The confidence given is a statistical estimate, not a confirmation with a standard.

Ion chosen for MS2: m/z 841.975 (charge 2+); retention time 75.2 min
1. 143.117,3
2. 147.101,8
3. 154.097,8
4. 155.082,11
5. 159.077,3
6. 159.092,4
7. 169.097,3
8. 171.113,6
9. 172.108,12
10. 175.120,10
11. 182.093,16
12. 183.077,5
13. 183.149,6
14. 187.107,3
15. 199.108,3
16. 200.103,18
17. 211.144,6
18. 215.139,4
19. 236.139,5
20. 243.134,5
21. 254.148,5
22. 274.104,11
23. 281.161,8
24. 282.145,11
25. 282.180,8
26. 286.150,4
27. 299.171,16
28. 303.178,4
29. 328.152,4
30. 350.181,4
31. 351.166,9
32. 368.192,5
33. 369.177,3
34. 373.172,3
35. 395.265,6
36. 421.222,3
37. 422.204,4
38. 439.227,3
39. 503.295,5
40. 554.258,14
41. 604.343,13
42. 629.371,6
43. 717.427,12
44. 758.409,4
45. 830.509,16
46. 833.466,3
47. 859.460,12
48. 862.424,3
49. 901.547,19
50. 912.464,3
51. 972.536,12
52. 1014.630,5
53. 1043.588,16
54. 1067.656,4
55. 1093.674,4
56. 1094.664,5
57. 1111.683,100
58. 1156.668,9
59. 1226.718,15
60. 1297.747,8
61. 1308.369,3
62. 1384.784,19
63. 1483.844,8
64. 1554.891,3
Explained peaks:
- 143.12: int(AV-28)
- 159.08: int(SA)
- 169.10: int(VS-18)
- 171.11: int(AV)
- 172.11: a2
- 175.12: y1
- 182.09: b2-18
- 183.08: b2-17
- 183.15: int(PL-28)
- 187.11: int(VS)
- 200.10: b2
- 211.14: int(PL)
- 215.14: int(LT)
- 274.10: int(SAD)
- 281.16: b3-18
- 282.15: b3-17
- 282.18: int(PLA)
- 286.15: y2-17
- 299.17: b3
- 303.18: y2
- 368.19: b4-18
- 369.18: b4-17
- 373.17: int(VSAD)
- 395.27: int(PLAL)
- 439.23: b5-18
- 503.30: y4
- 554.26: b6-18
- 604.34: y5
- 717.43: y6
- 830.51: y7
- 833.47: parent-17^2+
- 901.55: y8
- 1014.63: y9
- 1093.67: y10-18
- 1094.66: y10-17
- 1111.68: y10
- 1226.72: y11
- 1297.75: y12
- 1384.78: y13
- 1483.84: y14
- 1554.89: y15
Sequence: QAVSADPLALLTTVQR
Confidence in the match: 0.99
Modifications: none; Calculated mass: 1681.9363 Da; Explained intensity: 75%; Organism: Madurella mycetomatis; Measured neutral mass: 1681.935 Da; Stretches of unproven order: T13-V14

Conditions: The sample comes from Madurella mycetomatis. Sample conditions: strain: MM55; material: mycelia; treatment: iron limitation; time: 7 days; medium: iron-deplete yeast nitrogen base with glucose and glutamine, pH 6.5; extract: SDS lysate, FASP tryptic digest. Proteins were cut into peptides with trypsin. Fragment spectra were generated by HCD and measured on Q Exactive.